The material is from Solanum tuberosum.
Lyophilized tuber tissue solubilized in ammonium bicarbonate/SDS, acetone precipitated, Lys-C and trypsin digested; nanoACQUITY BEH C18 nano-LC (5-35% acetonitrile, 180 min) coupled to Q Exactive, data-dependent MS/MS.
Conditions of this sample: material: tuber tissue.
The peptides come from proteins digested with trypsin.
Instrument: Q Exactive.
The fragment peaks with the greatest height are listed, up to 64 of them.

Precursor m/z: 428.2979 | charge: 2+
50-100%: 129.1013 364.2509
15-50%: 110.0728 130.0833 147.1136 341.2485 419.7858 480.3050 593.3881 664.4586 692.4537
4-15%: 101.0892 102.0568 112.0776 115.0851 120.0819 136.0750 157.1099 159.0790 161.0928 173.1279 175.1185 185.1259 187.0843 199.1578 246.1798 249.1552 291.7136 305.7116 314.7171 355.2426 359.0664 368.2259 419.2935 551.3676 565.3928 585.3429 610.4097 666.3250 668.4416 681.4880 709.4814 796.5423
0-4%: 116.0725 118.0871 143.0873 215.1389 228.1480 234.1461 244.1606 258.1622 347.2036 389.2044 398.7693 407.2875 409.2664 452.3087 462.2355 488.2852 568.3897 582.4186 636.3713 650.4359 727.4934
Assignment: RRLALVK, probability 30%
Neutral mass: 854.581 Da
Ions assigned:
129.1013 y1-H2O
147.1136 y1
246.1798 y2
305.7116 b5++
355.2426 b6++
409.2664 b3-NH3
419.2935 precursor-H2O++
419.7858 precursor-NH3++
480.3050 b4-NH3
582.4186 a5
593.3881 b5-NH3
610.4097 b5
681.4880 a6
692.4537 b6-NH3
709.4814 b6